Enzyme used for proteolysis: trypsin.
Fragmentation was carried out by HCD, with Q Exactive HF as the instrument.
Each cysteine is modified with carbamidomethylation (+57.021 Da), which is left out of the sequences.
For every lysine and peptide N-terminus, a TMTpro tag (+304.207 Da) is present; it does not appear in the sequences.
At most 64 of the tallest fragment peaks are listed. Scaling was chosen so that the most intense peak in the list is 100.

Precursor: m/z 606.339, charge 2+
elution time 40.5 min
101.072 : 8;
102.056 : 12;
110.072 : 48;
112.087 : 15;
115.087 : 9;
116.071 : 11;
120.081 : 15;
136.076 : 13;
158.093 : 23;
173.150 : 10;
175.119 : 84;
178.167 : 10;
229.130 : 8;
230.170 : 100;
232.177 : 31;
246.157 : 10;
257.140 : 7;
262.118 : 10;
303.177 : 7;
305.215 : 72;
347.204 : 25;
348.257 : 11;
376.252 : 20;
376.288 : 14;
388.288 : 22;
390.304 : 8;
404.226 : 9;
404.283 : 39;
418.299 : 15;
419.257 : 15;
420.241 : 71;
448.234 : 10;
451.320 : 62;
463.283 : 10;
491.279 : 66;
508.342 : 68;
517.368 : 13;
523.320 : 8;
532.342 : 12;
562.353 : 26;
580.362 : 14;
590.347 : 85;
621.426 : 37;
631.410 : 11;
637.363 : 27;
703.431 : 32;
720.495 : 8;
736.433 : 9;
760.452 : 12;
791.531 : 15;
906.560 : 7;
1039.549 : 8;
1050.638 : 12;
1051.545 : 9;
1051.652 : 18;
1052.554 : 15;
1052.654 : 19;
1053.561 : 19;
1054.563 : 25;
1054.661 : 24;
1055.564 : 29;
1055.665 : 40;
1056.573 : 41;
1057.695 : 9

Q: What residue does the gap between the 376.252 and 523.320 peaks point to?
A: The gap comes to 147.068. The residue that fits is phenylalanine (F), residue mass 147.068.

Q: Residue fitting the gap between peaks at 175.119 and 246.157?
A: Gap: 71.038 | Match: alanine (A) | Residue mass: 71.037

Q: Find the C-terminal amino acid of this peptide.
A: Arginine, symbol R.

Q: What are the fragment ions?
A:
175.119,y1 +R
246.157,y2 +A
347.204,y3 +T
376.252,b1 +A
523.320,b2 +F
637.363,b3 +N
736.433,b4 +V
158.093,y1-NH3
229.130,y2-NH3
348.257,a1
102.056,Imm-E
112.087,Imm-R-NH3
120.081,Imm-F
305.215,tag ion

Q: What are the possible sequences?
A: AFNVETAR, 99%

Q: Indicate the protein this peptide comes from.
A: At1g62730 (At1g62730, Q9SI77), residues 47 to 54; it is shared, with other genes numbering 1.

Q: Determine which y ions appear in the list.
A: y1, y2 and y3.

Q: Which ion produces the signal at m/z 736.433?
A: What appears at m/z 736.433 is b4, namely the first 4 residues (AFNV), charge 1+.

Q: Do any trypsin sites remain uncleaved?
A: Zero.